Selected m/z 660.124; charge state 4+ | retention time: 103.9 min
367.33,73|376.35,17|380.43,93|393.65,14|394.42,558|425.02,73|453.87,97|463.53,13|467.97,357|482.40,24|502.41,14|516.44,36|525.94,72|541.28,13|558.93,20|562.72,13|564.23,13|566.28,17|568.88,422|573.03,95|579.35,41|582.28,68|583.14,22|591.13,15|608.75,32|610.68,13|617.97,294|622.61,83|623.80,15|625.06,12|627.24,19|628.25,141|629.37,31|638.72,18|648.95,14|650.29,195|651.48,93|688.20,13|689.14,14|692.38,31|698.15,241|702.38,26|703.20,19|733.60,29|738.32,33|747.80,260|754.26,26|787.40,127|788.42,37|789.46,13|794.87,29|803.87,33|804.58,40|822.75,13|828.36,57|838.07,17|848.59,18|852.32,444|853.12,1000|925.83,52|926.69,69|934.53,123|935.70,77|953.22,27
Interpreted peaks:
- 733.60: y2
- 367.33: y2(2+)
- 482.40: y4(2+)
- 525.94: y5(2+)
- 698.15: y8(2+)
- 747.80: y9(2+)
- 803.87: y10(2+)
- 852.32: y11(2+)
- 568.88: y11(3+)
- 579.35: b3
- 650.29: b4
- 787.40: b5
- 394.42: b5(2+)
- 934.53: b6
- 467.97: b6(2+)
- 516.44: b7(2+)
- 573.03: b8(2+)
- 622.61: b9(2+)
- 702.38: b10(2+)
- 953.22: b15(2+)
- 617.97: y7(2+) or y12(3+)
- 651.48: b4+i
- 788.42: b5+i
- 935.70: b6+i
Interpretation: [+229.1629]-SVYAHFPIVC[+57.0215]AISDDK[+229.1629]K[+229.1629]
How sure: firm
Mods: a TMT 6/10/11-plex tag on the N-terminus, carbamidomethylation on C10, a TMT 6/10/11-plex tag on K16 and a TMT 6/10/11-plex tag on K17; Theoretical neutral mass: 2636.4605 Da; Matched intensity: 63%; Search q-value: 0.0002; Organism: Paratrimastix pyriformis; Observed mass: 2636.467 Da; Order not fixed by the main ion series: S1-Y3, A11-I12

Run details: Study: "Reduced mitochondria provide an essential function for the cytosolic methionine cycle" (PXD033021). Derived from Paratrimastix pyriformis. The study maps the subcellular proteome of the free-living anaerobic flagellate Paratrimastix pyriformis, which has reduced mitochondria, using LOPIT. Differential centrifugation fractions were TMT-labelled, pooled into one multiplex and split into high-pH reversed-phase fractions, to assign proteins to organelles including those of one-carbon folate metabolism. The sample: material: cells; tmt channels: differential centrifugation subcellular fractions (LOPIT). Digest: trypsin. Acquisition details: instrument Orbitrap Fusion, fragmentation CID. The fragment scans are low resolution (about ±0.5 m/z).